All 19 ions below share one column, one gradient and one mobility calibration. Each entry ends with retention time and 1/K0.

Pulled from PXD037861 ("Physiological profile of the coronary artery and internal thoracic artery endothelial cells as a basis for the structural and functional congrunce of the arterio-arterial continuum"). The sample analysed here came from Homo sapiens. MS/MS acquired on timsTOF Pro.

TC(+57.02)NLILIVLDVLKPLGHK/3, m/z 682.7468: 47.1 min, 1/K0 0.978
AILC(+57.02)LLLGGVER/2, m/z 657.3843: 39.1 min, 1/K0 0.973
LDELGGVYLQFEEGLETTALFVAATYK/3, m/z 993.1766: 47.5 min, 1/K0 1.211
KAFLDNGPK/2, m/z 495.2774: 10.2 min, 1/K0 0.876
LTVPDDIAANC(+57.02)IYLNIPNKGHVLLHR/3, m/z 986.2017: 31.9 min, 1/K0 1.178
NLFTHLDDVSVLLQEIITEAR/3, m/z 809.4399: 47.2 min, 1/K0 1.060
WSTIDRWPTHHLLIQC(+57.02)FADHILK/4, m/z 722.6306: 34.9 min, 1/K0 0.940
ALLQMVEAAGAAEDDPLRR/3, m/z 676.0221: 33.2 min, 1/K0 0.994
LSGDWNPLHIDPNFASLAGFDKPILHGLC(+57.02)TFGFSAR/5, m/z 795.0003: 46.3 min, 1/K0 1.056
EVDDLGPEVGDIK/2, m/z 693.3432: 21.9 min, 1/K0 0.996
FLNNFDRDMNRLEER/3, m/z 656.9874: 23.4 min, 1/K0 0.911
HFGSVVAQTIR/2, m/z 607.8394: 16.0 min, 1/K0 0.966
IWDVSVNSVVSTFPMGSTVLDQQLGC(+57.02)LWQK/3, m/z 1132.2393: 46.9 min, 1/K0 1.206
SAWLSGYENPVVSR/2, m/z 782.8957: 27.0 min, 1/K0 1.036
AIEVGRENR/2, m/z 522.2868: 7.9 min, 1/K0 0.865
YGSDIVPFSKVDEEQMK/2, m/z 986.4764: 24.6 min, 1/K0 1.171
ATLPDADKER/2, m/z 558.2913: 8.7 min, 1/K0 0.923
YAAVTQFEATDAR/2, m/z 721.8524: 19.1 min, 1/K0 1.016
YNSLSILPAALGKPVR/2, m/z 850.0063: 30.4 min, 1/K0 1.186